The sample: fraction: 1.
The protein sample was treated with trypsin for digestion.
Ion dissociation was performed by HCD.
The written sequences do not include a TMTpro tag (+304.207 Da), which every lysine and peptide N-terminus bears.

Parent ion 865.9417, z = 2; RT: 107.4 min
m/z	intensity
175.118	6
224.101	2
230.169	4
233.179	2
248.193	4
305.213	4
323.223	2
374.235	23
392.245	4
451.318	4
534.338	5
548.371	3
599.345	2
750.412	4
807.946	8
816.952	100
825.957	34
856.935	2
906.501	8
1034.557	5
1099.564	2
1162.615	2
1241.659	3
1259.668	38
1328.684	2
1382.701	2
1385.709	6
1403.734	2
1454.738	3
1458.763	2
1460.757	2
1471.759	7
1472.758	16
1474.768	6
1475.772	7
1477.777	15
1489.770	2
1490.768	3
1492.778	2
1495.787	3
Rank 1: S(+79.97)PQQGVSEVFLR, firm
PTMs: phosphorylation on S1
Error: -2.1 ppm
Matched intensity: 51%
Bonds covered: 7 of 11
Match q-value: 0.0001
Precursor neutral mass: 1729.869 Da
Residues the ladder does not order: G5-V6, S7-E8, V9-L11
Matched peaks:
175.118	y1
305.213	cleaved tag
534.338	y4
599.345	b3-H3PO4
750.412	y6
816.952	precursor-H3PO4++
856.935	precursor-H2O++
906.501	y8
1034.557	y9
1099.564	b8-H3PO4
1162.615	y10
1241.659	y11-H2O
1259.668	y11